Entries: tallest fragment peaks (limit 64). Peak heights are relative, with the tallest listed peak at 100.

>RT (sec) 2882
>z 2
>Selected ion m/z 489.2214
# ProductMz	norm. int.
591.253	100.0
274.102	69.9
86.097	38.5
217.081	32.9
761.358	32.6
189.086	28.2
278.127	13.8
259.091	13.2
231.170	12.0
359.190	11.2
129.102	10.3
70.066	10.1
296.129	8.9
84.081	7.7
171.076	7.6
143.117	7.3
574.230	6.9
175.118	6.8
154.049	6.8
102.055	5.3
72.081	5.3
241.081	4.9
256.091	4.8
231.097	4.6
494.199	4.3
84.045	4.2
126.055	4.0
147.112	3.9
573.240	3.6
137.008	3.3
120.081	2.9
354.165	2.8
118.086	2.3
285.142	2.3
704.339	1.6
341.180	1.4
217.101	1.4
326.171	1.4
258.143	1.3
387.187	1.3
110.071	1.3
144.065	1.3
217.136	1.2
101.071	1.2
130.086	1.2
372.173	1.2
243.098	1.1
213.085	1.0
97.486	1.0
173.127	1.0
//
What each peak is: y1 +R (175.118), y2 +C (278.127), y4 +SE (494.199), y5 +P (591.253), y5²⁺ (296.129), y6 +L (704.339), y7 +G (761.358), b2 +SE (217.081), b3 +G (274.102), b4 +L (387.187), y5-H2O (573.240), y5-NH3 (574.230), y7-H2O²⁺ (372.173), b3-H2O (256.091), a2 (189.086), a4 (359.190), imm(P) (70.066), imm(E-H2O) (84.045), imm(L/I) (86.097), imm(E) (102.055)
Best hit: SEGLPSECR, probability 0.99
Mods: none
Error: -0.2 ppm
Explained intensity: 77%
Backbone bonds with an ion: 6 of 8
Residues the ladder does not order: S1-E2, S6-E7

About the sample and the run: Species in the dataset: Macaca mulatta and Rattus norvegicus. Protein digestion was performed with trypsin. Note that the instrument was Q Exactive.